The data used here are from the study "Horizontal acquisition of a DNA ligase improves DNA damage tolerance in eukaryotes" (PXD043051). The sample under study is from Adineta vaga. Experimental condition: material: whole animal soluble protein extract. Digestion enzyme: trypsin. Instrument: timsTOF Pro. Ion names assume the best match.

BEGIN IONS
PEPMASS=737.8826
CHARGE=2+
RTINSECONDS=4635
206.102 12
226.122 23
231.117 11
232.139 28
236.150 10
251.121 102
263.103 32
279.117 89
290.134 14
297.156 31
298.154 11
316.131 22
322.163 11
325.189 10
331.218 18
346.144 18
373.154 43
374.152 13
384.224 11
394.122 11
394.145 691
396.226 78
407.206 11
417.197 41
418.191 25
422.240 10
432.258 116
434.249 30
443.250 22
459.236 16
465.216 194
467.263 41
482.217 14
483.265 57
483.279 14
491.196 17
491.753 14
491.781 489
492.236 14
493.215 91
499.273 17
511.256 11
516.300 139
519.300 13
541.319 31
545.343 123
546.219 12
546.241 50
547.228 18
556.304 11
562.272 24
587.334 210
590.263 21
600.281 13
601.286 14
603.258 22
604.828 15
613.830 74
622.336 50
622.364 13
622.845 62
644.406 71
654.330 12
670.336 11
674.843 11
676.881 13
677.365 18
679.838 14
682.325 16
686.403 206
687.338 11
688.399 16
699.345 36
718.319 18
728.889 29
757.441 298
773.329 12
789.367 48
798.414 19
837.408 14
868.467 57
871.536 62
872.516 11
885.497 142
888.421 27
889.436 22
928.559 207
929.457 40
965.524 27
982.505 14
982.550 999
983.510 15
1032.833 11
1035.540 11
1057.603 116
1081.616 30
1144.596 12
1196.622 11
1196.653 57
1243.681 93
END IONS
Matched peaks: y4 at 516.300, y5 +A at 587.334, y6 +V at 686.403, y7 +A at 757.441, y8 +Q at 885.497, y8(2+) at 443.250, y9 +P at 982.550, y9(2+) at 491.781, y10 +V at 1081.616, y10(2+) at 541.319, y11 +D at 1196.653, b2 +MF at 279.117, b3 +D at 394.145, b4 +V at 493.215, b5 +P at 590.263, b6 +Q at 718.319, b7 +A at 789.367, b8 +V at 888.421, y4-NH3 at 499.273, y8-NH3 at 868.467, y9-NH3 at 965.524, y9-NH3(2+) at 483.265, a2 at 251.121, a4 at 465.216, a5 at 562.272, prec-H2O(2+) at 728.889, int(FD) at 263.103, int(PQA) at 297.156, int(VPQ) at 325.189, int(VPQA) at 396.226, int(PQAVA) at 467.263
Rank 1: MFDVPQAVAPLMR
Probability correct: 0.99
Mods: none; Elemental formula: C66H107N17O17S2; Theoretical neutral mass: 1473.7472 Da; Residues whose order the peaks leave open: M1-F2, P10-R13